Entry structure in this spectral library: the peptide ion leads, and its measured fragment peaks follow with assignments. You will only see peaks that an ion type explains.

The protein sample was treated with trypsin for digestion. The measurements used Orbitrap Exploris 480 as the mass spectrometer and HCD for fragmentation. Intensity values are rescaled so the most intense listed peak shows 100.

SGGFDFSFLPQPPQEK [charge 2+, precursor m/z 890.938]
120.081 (52) "imm F"
198.124 (5) "internal-PQ-28"
202.083 (9) "b3"
207.113 (4) "internal-FS-28"
226.119 (20) "internal-PQ"
235.109 (9) "internal-FS"
263.104 (6) "internal-FD"
320.126 (5) "internal-GFD"
321.157 (10) "a4"
332.125 (5) "internal-DFS-18"
349.152 (4) "b4"
350.136 (4) "internal-DFS"
446.169 (5) "b5-18"
452.216 (6) "internal-PPQE"
464.180 (11) "b5"
501.268 (8) "y4"
580.311 (6) "y5-18"
598.322 (100) "y5"
680.271 (5) "b7-18"
709.356 (4) "y6-17"
823.434 (46) "y7"
936.519 (15) "y8"
1083.590 (7) "y9"
1170.621 (18) "y10"
1317.687 (6) "y11"
1432.719 (6) "y12"
ID confidence: near certain

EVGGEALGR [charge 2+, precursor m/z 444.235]
102.055 (15) "a1"
115.051 (9) "internal-GG"
129.103 (18) "internal-VG-28"
143.118 (14) "internal-LG-28"
157.098 (3) "internal-VG"
158.093 (3) "y1-17"
159.077 (4) "internal-GE-28"
171.113 (5) "internal-LG"
173.093 (4) "internal-EA-28"
175.119 (14) "y1"
187.072 (10) "internal-GE"
201.087 (4) "internal-EA"
201.124 (61) "a2"
211.108 (15) "b2-18"
215.115 (3) "y2-17"
229.119 (8) "b2"
232.141 (22) "y2"
244.094 (13) "internal-GGE"
258.109 (3) "internal-GEA"
268.130 (9) "b3-18"
315.131 (7) "internal-GGEA"
325.152 (6) "b4-18"
328.199 (3) "y3-17"
345.226 (19) "y3"
416.263 (43) "y4"
435.721 (3) "p-17^2"
454.195 (5) "b5-18"
527.296 (5) "y5-18"
545.306 (11) "y5"
602.328 (13) "y6"
641.339 (3) "y7-18"
659.349 (100) "y7"
ID confidence: near certain